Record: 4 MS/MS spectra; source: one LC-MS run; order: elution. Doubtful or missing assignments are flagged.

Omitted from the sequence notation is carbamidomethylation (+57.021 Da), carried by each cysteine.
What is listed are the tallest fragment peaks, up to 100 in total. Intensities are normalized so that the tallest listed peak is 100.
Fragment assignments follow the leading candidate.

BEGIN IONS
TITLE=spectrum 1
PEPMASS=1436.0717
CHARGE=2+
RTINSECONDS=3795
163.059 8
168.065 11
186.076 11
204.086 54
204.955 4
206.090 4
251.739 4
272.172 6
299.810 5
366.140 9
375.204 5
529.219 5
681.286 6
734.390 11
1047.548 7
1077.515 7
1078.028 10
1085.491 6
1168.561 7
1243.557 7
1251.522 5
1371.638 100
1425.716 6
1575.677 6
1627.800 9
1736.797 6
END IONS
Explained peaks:
- y5, 681.29
- b3 +NFI, 375.20
- ox HexNAc-2H2O, 168.07
- ox HexNAc-H2O, 186.08
- ox HexNAc, 204.09
- ox HexHexNAc, 366.14
- Y0, 1168.56
- Y1, 1371.64
- Y3, 1736.80
Proposed sequence: NFIIN(HexNAc2Hex8)MTCR (prob. 0.90)
PTMs: an N-glycan of composition HexNAc2Hex8 on N5 | Theoretical neutral mass: 2870.1342 Da | Share of listed intensity explained: 65% | Taxon: Homo sapiens | Measured neutral mass: 2870.129 Da

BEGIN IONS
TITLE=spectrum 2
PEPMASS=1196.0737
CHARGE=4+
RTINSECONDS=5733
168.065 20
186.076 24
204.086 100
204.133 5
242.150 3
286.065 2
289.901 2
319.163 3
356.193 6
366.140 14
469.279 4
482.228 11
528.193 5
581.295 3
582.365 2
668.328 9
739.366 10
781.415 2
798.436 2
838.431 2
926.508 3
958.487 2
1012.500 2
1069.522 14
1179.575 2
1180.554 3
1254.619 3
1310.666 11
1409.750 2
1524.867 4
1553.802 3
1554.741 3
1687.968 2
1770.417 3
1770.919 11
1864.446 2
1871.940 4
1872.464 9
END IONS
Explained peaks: none
Proposed sequence: unidentified
Measured neutral mass: 4780.266 Da

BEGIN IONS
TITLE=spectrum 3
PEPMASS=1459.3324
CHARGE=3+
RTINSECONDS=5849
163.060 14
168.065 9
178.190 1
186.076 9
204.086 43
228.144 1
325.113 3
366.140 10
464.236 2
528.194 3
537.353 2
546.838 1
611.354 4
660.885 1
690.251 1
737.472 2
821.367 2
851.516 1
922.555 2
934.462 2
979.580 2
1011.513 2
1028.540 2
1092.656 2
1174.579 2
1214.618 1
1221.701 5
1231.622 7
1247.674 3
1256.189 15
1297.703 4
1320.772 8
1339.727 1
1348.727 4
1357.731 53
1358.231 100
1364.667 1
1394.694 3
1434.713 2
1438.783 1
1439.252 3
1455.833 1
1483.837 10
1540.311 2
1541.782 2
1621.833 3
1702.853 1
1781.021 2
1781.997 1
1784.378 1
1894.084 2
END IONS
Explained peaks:
- y9, 1028.54
- b2 +AR, 228.14
- b5 +PVI, 537.35
- b7 +TV, 737.47
- b8 +N, 851.52
- b9 +A, 922.56
- b10 +G, 979.58
- b11 +L, 1092.66
- b11²⁺, 546.84
- b12 +E, 1221.70
- b12²⁺, 611.35
- b13 +V, 1320.77
- b13²⁺, 660.89
- b14 +Y, 1483.84
- b17 +PSI, 1781.02
- b18 +L, 1894.08
- y9-NH3, 1011.51
- y10-NH3, 1174.58
- a14, 1455.83
- ox HexNAc-2H2O, 168.07
- ox HexNAc-H2O, 186.08
- ox HexNAc, 204.09
- ox HexHexNAc, 366.14
- ox Hex2HexNAc, 528.19
- Y0²⁺, 1256.19
- Y1²⁺, 1357.73
- Y3²⁺, 1540.31
- Y1²⁺ iso1, 1358.23
Proposed sequence: ARPVITVNAGLEVYPSILNQDN(HexNAc2Hex9)K (prob. 0.90)
PTMs: an N-glycan of composition HexNAc2Hex9 on N22 | Theoretical neutral mass: 4374.9834 Da | Share of listed intensity explained: 82% | Taxon: Homo sapiens | Measured neutral mass: 4374.975 Da

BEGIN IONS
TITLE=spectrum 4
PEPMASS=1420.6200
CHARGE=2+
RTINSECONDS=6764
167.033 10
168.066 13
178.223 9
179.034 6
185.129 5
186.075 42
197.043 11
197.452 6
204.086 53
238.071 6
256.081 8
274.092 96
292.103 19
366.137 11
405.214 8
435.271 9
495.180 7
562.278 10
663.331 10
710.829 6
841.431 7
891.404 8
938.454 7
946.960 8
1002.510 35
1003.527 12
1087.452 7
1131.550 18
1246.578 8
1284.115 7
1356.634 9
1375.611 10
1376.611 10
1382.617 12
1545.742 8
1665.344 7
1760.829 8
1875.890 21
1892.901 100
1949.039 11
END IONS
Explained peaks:
- y5, 562.28
- y6 +T, 663.33
- y9 +PLE, 1002.51
- y10 +E, 1131.55
- y11 +D, 1246.58
- y12 +E, 1375.61
- y14 +GL, 1545.74
- b4, 405.21
- b8, 891.40
- b16, 1760.83
- ox HexNAc-2H2O, 168.07
- ox HexNAc-H2O, 186.08
- ox HexNAc, 204.09
- ox NeuAc-H2O, 274.09
- ox NeuAc, 292.10
- ox HexHexNAc, 366.14
- Y0²⁺, 946.96
- Y0, 1892.90
- y12 iso1, 1376.61
Proposed sequence: LSFGLEDEPLETATKEN plus O-linked sugar of composition HexNAc1Hex1NeuAc2 (+947.323 Da), site not determined (prob. 0.90)
Measured neutral mass: 2839.225 Da

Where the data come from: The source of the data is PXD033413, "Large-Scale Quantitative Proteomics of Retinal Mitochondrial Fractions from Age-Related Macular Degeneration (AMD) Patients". The sample under study is from Homo sapiens. Recorded for this sample: material: retinal pigment epithelium, organelle-enriched fraction; clinical group: no AMD (Minnesota Grading System stage 1). Digest: trypsin. What were the spectra measured on? Orbitrap Fusion Lumos.